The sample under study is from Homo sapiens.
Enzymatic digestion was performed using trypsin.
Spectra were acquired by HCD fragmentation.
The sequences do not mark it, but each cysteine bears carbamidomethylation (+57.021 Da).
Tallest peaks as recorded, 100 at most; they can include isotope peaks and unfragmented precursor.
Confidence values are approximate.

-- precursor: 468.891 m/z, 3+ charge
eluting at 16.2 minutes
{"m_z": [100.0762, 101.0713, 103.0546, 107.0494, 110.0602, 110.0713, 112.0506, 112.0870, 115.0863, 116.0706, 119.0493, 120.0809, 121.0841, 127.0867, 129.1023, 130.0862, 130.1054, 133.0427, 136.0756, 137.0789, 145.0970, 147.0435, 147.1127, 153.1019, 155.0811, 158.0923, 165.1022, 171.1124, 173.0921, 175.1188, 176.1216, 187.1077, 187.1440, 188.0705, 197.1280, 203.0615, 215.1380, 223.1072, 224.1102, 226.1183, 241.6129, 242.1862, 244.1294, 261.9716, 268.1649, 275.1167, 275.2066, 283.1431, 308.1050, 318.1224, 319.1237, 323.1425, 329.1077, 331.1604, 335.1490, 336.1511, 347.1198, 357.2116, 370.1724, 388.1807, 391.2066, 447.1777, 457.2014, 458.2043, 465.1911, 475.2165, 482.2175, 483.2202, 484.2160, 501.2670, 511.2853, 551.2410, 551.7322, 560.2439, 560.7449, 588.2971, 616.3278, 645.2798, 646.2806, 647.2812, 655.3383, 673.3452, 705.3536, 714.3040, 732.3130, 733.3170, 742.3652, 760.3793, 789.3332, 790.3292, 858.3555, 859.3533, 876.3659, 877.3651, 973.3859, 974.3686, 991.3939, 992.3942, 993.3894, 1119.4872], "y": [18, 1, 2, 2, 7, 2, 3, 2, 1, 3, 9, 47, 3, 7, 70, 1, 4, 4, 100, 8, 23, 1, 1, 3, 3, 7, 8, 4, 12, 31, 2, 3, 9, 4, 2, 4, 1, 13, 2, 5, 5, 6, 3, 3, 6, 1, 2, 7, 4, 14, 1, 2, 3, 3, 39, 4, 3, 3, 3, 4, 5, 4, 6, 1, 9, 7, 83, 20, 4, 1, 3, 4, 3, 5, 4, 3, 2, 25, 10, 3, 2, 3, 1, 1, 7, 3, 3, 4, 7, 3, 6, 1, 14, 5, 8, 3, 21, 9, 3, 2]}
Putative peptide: ATLKDSGSYFCR
Estimated probability: 0.99
Alternative assignments: none close
Modifications: only the fixed ones
Intensity explained: 73%
Bond coverage: 10 of 11
Measured neutral mass: 1403.651 Da
What each peak is: y1 175.1188, y2 335.1490, y3 482.2175, y3²⁺ 241.6129, y4 645.2798, y4²⁺ 323.1425, y5 732.3130, y6 789.3332, y7 876.3659, y8 991.3939, y9 1119.4872, y9²⁺ 560.2439, b2 173.0921, b6 616.3278, b7 673.3452, b8 760.3793, y1-NH3 158.0923, y2-NH3 318.1224, y3-NH3 465.1911, y5-H2O 714.3040, y7-H2O 858.3555, y8-H2O 973.3859, y8-NH3 974.3686, y9-H2O²⁺ 551.2410, y9-NH3²⁺ 551.7322, b2-H2O 155.0811, b3-H2O 268.1649, b5-H2O 511.2853, b7-H2O 655.3383, b8-H2O 742.3652, a2 145.0970, int. TL-CO 187.1440, int. TL-H2O 197.1280, int. TL 215.1380, int. LK 242.1862, int. KD 244.1294, int. FC 308.1050, int. KDS 331.1604, int. DSGS 347.1198, int. LKD 357.2116, int. KDSG 388.1807, imm(R-NH3) 112.0870, imm(F) 120.0809, imm(C(cam)) 133.0427, imm(Y) 136.0756, imm(F) M+1 121.0841, imm(Y) M+1 137.0789, y1 M+1 176.1216, y2-NH3 M+1 319.1237, y2 M+1 336.1511, y3 M+1 483.2202, y9²⁺ M+1 560.7449, y4 M+1 646.2806, y4 M+2 647.2812, y5 M+1 733.3170, y6 M+1 790.3292, y7-H2O M+1 859.3533, y7 M+1 877.3651, y8 M+1 992.3942, y8 M+2 993.3894